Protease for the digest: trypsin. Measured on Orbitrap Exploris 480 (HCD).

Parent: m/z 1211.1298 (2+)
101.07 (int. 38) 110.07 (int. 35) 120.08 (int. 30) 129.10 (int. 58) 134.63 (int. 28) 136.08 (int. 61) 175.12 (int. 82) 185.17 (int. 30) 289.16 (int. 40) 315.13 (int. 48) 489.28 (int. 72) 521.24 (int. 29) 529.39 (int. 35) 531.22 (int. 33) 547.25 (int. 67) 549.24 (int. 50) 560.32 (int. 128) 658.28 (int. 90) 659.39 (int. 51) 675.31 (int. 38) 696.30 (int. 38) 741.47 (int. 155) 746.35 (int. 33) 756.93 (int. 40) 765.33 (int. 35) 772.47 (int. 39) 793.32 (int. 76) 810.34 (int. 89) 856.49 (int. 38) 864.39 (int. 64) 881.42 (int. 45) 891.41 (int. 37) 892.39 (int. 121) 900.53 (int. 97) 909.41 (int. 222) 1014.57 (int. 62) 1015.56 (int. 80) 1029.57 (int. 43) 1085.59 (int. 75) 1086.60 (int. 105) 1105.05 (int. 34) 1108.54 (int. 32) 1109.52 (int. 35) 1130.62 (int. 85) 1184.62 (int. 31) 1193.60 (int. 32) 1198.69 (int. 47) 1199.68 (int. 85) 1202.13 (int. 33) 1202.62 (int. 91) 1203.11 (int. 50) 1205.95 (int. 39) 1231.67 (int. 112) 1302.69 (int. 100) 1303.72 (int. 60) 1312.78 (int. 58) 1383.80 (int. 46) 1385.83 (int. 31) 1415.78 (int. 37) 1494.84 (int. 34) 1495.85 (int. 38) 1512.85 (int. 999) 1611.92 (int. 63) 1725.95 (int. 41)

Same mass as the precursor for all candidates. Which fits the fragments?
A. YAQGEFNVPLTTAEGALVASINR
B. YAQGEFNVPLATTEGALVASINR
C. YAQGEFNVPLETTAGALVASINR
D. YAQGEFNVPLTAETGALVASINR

B - YAQGEFNVPLATTEGALVASINR. Tally of matched b and y ions: 18 for A, 20 for B, 17 for C and 18 for D.

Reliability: 99%
Marked peaks: 101.07 [Imm-Q] | 120.08 [Imm-F] | 136.08 [Imm-Y] | 175.12 [y1] | 289.16 [y2] | 315.13 [internal-QGE] | 489.28 [y4] | 521.24 [a5] | 531.22 [b5-18] | 549.24 [b5] | 560.32 [y5] | 659.39 [y6] | 696.30 [b6] | 756.93 [y15^2] | 772.47 [y7] | 793.32 [b7-17] | 810.34 [b7] | 881.42 [a8] | 891.41 [b8-18] | 892.39 [b8-17] | 900.53 [y9] | 909.41 [b8] | 1029.57 [y10] | 1130.62 [y11] | 1202.13 [prec-18^2] | 1202.62 [prec-17^2] | 1231.67 [y12] | 1302.69 [y13] | 1415.78 [y14] | 1494.84 [y15-18] | 1495.85 [y15-18+i] | 1512.85 [y15] | 1611.92 [y16] | 1725.95 [y17]
Probable second peptide in the scan: VIMGYDDELALLAGTDPDILKR (2+), giving 529.39 [y4] | 741.47 [y6] | 856.49 [y7] | 1014.57 [y9] | 1198.69 [y11]